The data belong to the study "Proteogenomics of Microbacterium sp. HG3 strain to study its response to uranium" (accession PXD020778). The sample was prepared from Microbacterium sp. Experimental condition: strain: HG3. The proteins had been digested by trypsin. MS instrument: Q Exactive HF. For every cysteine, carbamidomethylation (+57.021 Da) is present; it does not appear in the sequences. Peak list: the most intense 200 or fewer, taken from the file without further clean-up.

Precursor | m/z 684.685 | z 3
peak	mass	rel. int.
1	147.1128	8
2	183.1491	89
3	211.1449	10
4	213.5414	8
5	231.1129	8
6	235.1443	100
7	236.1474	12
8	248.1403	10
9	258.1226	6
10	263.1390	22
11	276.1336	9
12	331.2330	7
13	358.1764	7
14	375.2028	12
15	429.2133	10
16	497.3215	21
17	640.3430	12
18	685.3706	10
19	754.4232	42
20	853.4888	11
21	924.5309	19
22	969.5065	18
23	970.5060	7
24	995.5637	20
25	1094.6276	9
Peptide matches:
- YVPISEEHKTLDGHDLAK | high
Mods: none
Formula: C91H142N24O30
Calculated monoisotopic mass: 2051.0324 Da
Matched intensity: 37%
Backbone bonds with an ion: 5 of 17
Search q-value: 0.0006
Precursor neutral mass: 2051.033 Da
Identified fragments: {"147.11": "y1", "235.14": "a2", "236.15": "a2 iso1", "263.14": "b2", "331.23": "y3", "640.34": "y6", "969.51": "y9"}
Further peaks fit a co-eluting peptide: QFVAAVGAEPRPK (2+), giving b2 276.13, b3 375.20, y4 497.32, y7 754.42, y8 853.49, y9 924.53, b10 970.51, y10 995.56, y11 1094.63